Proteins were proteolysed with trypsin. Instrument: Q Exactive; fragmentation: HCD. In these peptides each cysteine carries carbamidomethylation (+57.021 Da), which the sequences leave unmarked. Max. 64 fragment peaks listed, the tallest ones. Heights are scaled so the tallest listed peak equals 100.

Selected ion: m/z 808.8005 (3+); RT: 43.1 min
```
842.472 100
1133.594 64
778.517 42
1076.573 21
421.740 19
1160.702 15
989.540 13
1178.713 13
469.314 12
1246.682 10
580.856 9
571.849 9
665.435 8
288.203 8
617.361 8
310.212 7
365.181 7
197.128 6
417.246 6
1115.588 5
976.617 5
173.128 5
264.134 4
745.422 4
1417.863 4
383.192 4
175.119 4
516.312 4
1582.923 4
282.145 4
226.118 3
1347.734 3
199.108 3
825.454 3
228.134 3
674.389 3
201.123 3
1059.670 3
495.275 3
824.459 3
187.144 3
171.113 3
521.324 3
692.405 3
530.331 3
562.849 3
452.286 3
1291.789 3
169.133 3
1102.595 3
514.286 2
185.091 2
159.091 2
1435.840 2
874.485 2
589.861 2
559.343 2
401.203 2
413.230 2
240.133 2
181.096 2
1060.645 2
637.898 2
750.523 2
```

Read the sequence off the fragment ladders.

A precursor at m/z 808.8005 with charge 3+ means a neutral mass of 2423.380 Da.

y fragments, read from the C-terminus, starting with one water and one proton (19.018):
y1 175.119: +156.101 = R
y2 288.203: +113.084 = L/I
y3 417.246: +129.043 = E
y4 516.312: +99.066 = V
y5 617.361: +101.049 = T
y6 745.422: +128.061 = Q
y7 842.472: +97.050 = P
y8 989.540: +147.068 = F
y9 1076.573: +87.033 = S
y10 1133.594: +57.021 = G
y11 1246.682: +113.088 = L/I
y12 1347.734: +101.052 = T
Remainder from the last y ion to MH+: 1076.65 = an unread stretch

b ladder, starting at 1.007 for a proton, read from the N-terminus:
b? 469.314: +468.307 = an unread stretch
b? 665.435: +196.121 = possibly P + V
b? 778.517: +113.082 = L/I
b? 976.617: +198.100 = possibly P + T
b? 1178.713: +202.096 = possibly A + M, or T + T
b? 1291.789: +113.076 = L/I
b? 1435.840: +144.051 = possibly G + S
b? 1582.923: +147.083 = F

Between the cleavages of b 976.617 and y 1347.734, by the precursor mass: 101.04 = T

That gives {468.307}{196.121}L{198.100}TTLGSFPQTVELR; these steps do not settle the rest. Each L may be isoleucine.

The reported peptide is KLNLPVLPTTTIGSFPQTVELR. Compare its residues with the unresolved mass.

- KLNL: calculated 468.306, observed 468.307
- PV: calculated 196.121, observed 196.121
- PT: calculated 198.100, observed 198.100
Peptide mass: 2423.379 Da (calculated).

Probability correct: 0.99
Ions assigned: int PV-CO = 169.133 | int IG = 171.113 | int TV-CO = 173.128 | y1+ = 175.119 | int PT-H2O = 181.096 | int PV = 197.128 | int PT = 199.108 | int TV = 201.123 | int PQ = 226.118 | int LN = 228.134 | y2+ = 288.203 | int LPV = 310.212 | int PTTT = 401.203 | y7-NH3++ = 413.230 | y3+ = 417.246 | y7++ = 421.740 | b4-NH3+ = 452.286 | b4+ = 469.314 | y8++ = 495.275 | int PTTTI = 514.286 | y4+ = 516.312 | b10-H2O++ = 530.331 | b11-H2O++ = 580.856 | b11++ = 589.861 | y5+ = 617.361 | b6+ = 665.435 | y6+ = 745.422 | a7+ = 750.523 | b7+ = 778.517 | y7-H2O+ = 824.459 | y7-NH3+ = 825.454 | y7+ = 842.472 | b9+ = 976.617 | y8+ = 989.540 | b10-NH3+ = 1060.645 | y9+ = 1076.573 | y10-H2O+ = 1115.588 | y10+ = 1133.594 | b11-H2O+ = 1160.702 | b11+ = 1178.713 | y11+ = 1246.682 | b12+ = 1291.789 | y12+ = 1347.734 | b14+ = 1435.840 | b15+ = 1582.923